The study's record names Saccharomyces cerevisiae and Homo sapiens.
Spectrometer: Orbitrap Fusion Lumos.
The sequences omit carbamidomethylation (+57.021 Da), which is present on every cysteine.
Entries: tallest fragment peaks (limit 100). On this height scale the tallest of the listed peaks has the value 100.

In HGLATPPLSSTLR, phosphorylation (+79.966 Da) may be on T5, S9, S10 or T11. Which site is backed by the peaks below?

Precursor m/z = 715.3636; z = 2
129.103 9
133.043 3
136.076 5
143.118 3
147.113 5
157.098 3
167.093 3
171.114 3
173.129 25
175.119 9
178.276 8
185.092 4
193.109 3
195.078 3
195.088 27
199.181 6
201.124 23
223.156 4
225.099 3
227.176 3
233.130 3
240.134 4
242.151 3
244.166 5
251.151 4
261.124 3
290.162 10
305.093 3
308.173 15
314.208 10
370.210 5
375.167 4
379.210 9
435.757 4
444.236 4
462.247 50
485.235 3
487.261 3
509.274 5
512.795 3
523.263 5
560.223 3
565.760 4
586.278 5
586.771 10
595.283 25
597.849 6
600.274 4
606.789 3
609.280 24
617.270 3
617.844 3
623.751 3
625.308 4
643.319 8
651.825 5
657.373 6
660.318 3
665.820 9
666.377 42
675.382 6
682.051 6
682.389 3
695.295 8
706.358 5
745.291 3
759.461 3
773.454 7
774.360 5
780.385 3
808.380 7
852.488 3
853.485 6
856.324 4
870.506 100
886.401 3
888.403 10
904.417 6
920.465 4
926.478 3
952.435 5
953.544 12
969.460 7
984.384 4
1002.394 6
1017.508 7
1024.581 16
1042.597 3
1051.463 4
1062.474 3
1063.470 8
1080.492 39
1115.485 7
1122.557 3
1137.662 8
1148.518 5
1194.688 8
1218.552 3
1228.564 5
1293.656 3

With the modification on T5 there is a fit to y8^2+ at 435.757, y7 at 773.454 and y8 at 870.506; with it on S9 there is not. Placement on T5 fits y8^2+ at 435.757, y7 at 773.454 and y8 at 870.506; placement on S10 does not. Putting the modification on T5 matches y8^2+ at 435.757, y7 at 773.454 and y8 at 870.506; putting it on T11 does not. The answer is T5, corresponding to HGLAT[+79.9663]PPLSSTLR.

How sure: 99%
Annotation: 175.119 = y1, 773.454 = y7, 870.506 = y8, 435.757 = y8^2+, 1122.557 = y10, 195.088 = b2, 308.173 = b3, 379.210 = b4, 560.223 = b5, 852.488 = y8-18, 853.485 = y8-17, 953.544 = y9-98, 1024.581 = y10-98, 512.795 = y10-98^2+, 1137.662 = y11-98, 1194.688 = y12-98, 597.849 = y12-98^2+, 290.162 = b3-18, 462.247 = b5-98, 167.093 = a2, 666.377 = precursor-98^2+, 706.358 = precursor-18^2+, 143.118 = internal-GL-28, 171.114 = internal-GL, 173.129 = internal-LS-28, 201.124 = internal-LS, 242.151 = internal-GLA